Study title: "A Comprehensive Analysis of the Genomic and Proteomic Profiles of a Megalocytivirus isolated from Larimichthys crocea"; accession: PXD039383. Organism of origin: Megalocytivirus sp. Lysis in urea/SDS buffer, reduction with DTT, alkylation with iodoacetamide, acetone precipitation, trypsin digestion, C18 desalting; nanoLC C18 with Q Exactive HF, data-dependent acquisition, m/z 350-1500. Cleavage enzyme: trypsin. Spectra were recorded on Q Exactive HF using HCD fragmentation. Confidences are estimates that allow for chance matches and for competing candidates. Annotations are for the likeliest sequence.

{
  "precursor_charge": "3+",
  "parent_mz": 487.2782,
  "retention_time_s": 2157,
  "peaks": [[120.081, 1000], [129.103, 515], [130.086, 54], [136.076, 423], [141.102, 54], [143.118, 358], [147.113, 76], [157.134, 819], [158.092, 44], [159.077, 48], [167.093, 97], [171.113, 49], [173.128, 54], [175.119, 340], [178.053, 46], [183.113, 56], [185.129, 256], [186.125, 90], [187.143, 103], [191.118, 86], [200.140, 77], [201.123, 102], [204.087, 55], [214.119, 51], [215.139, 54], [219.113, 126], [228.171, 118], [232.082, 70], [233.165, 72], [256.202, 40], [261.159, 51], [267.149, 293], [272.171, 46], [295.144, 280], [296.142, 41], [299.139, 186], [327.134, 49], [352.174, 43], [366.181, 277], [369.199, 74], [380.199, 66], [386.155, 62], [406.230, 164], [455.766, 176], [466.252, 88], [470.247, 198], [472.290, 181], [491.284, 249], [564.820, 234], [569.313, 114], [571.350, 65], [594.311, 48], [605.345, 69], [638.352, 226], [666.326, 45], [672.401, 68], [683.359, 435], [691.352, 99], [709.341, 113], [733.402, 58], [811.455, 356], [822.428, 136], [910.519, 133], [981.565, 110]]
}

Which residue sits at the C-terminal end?
That is arginine (R).

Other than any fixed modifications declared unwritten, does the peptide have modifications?
Yes, the following: carbamidomethylation on H11.

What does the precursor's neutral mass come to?
1458.813 Da, i.e. (m/z − 1.00728) × 3.

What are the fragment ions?
- 120.081: Imm-F
- 143.118: internal AV-CO
- 157.134: a2
- 158.092: y1-NH3
- 171.113: internal AV
- 173.128: internal VT-CO
- 175.119: y1
- 183.113: internal VT-H2O
- 185.129: b2
- 186.125: internal NV-CO
- 191.118: internal FA-CO
- 201.123: internal VT
- 214.119: internal NV
- 219.113: internal FA
- 228.171: internal VK
- 233.165: internal LF-CO
- 261.159: internal LF
- 267.149: internal FF-CO
- 295.144: internal FF
- 352.174: y2-NH3
- 366.181: internal FFA
- 369.199: y2
- 406.230: y6++
- 455.766: y7++
- 470.247: y3
- 491.284: y8++
- 564.820: y9++
- 569.313: y4
- 638.352: y10++
- 683.359: y5
- 811.455: y6
- 910.519: y7
- 981.565: y8

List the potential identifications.
ALFFAVKNVTH(+57.02)R
Probability: 0.90

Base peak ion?
m/z 120.081 is identified as Imm-F, representing the immonium ion of phenylalanine.

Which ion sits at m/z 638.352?
Assignment for m/z 638.352: y10++, i.e. the last 10 residues (FFAVKNVTHR), charge 2+.